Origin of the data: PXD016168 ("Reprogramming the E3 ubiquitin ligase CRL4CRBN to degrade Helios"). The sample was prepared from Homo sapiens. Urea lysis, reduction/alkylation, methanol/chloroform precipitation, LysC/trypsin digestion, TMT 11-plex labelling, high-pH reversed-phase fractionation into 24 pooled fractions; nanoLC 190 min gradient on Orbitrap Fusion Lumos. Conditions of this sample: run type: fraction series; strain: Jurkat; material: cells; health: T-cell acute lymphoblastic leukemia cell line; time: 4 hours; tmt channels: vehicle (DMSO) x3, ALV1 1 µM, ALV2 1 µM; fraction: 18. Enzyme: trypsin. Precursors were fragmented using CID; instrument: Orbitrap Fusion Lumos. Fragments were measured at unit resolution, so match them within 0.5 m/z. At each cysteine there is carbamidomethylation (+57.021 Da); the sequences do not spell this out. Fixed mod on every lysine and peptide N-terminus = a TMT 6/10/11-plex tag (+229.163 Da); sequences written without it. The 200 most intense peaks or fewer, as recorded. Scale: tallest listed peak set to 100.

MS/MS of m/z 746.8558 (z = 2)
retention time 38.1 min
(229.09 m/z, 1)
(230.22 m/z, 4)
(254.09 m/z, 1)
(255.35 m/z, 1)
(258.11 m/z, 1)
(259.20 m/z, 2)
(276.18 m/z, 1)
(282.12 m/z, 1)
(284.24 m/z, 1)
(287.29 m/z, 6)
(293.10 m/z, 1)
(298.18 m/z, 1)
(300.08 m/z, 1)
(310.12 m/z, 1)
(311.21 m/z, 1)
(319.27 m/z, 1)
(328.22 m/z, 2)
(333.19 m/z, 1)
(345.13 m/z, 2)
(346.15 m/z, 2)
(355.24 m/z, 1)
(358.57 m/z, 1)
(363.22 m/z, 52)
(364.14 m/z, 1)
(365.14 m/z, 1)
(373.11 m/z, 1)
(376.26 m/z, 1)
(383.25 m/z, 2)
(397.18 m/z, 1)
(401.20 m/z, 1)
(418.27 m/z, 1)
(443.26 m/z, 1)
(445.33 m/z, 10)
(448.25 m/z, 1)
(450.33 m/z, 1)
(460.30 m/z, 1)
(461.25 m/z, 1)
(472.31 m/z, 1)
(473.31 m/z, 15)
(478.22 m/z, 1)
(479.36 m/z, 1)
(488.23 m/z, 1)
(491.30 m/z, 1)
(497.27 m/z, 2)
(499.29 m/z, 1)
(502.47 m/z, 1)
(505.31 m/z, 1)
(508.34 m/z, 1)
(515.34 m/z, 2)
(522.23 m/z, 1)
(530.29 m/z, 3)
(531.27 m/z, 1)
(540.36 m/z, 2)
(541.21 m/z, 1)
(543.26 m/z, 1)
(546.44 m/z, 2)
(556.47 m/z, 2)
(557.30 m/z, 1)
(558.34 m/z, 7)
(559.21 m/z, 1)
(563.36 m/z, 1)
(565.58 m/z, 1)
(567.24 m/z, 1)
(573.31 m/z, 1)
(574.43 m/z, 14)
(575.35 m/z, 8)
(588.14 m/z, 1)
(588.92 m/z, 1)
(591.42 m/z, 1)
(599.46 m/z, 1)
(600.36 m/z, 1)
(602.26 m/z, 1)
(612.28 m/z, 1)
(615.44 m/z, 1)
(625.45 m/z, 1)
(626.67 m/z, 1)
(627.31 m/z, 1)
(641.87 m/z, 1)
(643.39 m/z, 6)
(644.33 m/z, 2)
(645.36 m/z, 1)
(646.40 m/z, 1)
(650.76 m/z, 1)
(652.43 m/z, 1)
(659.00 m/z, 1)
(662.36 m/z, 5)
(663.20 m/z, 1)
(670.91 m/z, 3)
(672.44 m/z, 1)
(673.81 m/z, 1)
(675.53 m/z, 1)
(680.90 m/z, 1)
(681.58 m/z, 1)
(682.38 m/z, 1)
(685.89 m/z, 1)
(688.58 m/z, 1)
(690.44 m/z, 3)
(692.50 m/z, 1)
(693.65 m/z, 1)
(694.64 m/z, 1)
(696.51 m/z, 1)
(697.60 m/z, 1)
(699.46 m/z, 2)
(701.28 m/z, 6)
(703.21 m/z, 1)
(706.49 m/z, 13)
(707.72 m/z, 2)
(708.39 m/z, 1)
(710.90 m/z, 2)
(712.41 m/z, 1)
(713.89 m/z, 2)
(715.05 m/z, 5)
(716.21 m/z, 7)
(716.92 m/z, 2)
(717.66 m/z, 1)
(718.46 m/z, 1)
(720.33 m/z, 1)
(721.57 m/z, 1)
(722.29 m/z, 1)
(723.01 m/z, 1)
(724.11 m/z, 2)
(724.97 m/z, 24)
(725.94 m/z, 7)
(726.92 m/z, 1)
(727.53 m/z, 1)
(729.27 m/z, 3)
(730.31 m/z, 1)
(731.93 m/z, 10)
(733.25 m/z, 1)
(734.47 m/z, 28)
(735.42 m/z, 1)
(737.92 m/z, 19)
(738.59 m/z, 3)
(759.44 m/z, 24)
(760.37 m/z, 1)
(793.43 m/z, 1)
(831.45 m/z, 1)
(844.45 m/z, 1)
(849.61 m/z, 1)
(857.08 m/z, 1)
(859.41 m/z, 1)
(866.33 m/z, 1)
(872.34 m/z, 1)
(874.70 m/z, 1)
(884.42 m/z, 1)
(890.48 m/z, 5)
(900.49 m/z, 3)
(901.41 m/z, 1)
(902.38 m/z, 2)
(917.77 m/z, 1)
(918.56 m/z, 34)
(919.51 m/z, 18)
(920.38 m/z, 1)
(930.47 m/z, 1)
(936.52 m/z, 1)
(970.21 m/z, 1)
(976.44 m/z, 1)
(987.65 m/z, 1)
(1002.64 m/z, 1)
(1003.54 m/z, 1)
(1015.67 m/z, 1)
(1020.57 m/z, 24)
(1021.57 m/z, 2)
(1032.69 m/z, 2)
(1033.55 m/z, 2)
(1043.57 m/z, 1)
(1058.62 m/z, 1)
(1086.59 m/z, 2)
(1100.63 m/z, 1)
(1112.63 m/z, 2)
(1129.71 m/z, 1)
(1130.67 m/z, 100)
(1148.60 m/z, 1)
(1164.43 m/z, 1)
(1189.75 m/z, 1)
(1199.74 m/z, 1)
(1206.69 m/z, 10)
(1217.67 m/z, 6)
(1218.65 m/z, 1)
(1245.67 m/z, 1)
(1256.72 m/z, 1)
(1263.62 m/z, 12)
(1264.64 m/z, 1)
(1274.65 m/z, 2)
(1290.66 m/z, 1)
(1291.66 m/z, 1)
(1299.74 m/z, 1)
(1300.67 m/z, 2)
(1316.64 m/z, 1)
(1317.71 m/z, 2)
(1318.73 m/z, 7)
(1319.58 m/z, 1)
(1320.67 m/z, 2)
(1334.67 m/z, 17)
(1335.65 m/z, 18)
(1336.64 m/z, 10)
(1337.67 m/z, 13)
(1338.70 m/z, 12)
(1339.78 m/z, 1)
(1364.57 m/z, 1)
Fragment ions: b1 287.29 | y3 363.22 | y3 13C 364.14 | a2 445.33 | b2 473.31 | y5-NH3 558.34 | y5-NH3 13C 559.21 | b3 574.43 | y5 575.35 | y6 662.36 | y6 13C 663.20 | a4 706.49 | b4 734.47 | b4 13C 735.42 | prec-H2O++ 737.92 | y7 759.44 | y7 13C 760.37 | a6 890.48 | b6-H2O 900.49 | b6-H2O 13C 901.41 | y8-NH3 902.38 | b6 918.56 | y8 919.51 | y8 13C 920.38 | y9 1020.57 | y9 13C 1021.57 | b8 1130.67 | y10 1206.69 | b9 1217.67 | b9 13C 1218.65 | b10-H2O 1300.67 | b10 1318.73 | b10 13C 1319.58
Best hit: GWTCPSPDSTR (0.99)
Molecular formula: C60[13C]4H98N17[15N]O21S; Theoretical neutral mass: 1491.6979 Da; Mass error: -0.6 ppm; Explained intensity: 59%; Cleavages seen: 9 of 10; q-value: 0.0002; Species: Homo sapiens; Neutral mass: 1491.697 Da; Order not shown by the fragments: P7-D8